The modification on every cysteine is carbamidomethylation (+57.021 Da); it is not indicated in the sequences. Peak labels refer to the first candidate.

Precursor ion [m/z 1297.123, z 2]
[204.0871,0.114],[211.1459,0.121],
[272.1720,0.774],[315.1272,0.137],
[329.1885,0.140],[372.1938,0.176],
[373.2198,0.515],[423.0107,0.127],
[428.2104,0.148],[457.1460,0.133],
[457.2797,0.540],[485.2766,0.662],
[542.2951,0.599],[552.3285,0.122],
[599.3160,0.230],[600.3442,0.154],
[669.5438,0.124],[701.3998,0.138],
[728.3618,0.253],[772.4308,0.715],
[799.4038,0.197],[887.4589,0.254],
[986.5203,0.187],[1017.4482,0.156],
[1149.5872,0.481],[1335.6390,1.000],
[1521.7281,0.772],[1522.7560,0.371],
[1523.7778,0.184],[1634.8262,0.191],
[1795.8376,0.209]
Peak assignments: y2 at 272.1720, b3 at 372.1938, y3 at 373.2198, a4 at 457.2797, b4 at 485.2766, b5 at 542.2951, b6 at 599.3160, y5 at 600.3442, y6 at 701.3998, b7 at 728.3618, y7 at 772.4308, b8 at 799.4038, y8 at 887.4589, y9 at 986.5203, y10 at 1149.5872, y12 at 1335.6390, y13 at 1521.7281, y14 at 1634.8262
Sequence: (pyro)-QLFIGGEACLWGEYVDATNLTPR 0.99
Mods: cyclisation to pyroglutamate on the N-terminus
Molecular formula: C117H173N29O36S
Backbone bonds with an ion: 17 of 22
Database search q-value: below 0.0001
Protein: Beta-hexosaminidase subunit beta (HEXB, P07686)
Protein positions: 479-501
Observed mass: 2592.231 Da
Order taken from the database: Q1-F3, G12-E13, N19-L20, P22-R23

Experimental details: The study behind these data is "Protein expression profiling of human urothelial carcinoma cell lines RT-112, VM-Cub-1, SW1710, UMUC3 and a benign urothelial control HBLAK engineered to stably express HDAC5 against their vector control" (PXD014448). The material is from Homo sapiens. Sample conditions: strain: UM-UC-3; material: cultured cells; genotype: HDAC5 overexpression (lentiviral); health: urothelial carcinoma; medium: DMEM GlutaMAX with 10% fetal calf serum. Digestion protease: trypsin. Instrument: Q Exactive (fragmentation by HCD).